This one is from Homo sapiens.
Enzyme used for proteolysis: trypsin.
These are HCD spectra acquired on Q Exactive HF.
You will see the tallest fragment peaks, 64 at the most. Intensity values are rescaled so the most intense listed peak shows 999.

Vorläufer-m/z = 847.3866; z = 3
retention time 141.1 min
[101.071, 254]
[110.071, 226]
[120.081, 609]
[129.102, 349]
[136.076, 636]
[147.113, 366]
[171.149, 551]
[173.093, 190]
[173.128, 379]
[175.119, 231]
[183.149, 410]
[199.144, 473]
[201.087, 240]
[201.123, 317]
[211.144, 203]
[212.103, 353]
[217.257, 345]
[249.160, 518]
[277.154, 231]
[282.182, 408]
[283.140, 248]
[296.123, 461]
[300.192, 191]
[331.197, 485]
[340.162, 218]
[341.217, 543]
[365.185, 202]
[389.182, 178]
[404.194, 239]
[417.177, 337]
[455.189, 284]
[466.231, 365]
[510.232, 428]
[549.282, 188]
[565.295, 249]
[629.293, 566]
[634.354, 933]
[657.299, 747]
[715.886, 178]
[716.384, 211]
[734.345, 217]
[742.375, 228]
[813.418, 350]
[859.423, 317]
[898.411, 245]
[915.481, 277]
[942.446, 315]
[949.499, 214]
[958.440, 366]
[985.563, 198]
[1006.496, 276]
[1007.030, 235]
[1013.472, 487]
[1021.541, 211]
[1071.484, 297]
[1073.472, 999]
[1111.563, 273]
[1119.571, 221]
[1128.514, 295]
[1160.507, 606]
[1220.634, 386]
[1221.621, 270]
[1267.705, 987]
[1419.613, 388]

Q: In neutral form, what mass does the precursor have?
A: The neutral mass is 2539.138 Da, from (m/z − 1.00728) × 3.

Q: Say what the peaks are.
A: 147.113 is y1 +K | 365.185 is y3 +AM[Oxidation] | 466.231 is y4 +T | 629.293 is y5 +Y | 742.375 is y6 +L | 813.418 is y7 +A | 942.446 is y8 +E | 1128.514 is y10 +DA | 734.345 is y13^2+ +PNQ | 510.232 is b5 | 657.299 is b6 +F | 958.440 is b9 +PGF | 1073.472 is b10 +D | 129.102 is y1-H2O | 565.295 is y5-CH4SO | 949.499 is y9-CH4SO | 340.162 is internal-PNQ | 417.177 is internal-DFPG | 455.189 is internal-DPNQ | 101.071 is immonium Q | 110.071 is immonium H | 120.081 is immonium F | 136.076 is immonium Y

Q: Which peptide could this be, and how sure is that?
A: GSIHDFPGFDPNQDAEALYTAM[Oxidation]K
Match probability: 0.99
Other possibilities: none close

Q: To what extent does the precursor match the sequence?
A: The deviation from the calculated m/z of 847.3848 is +2.1 ppm.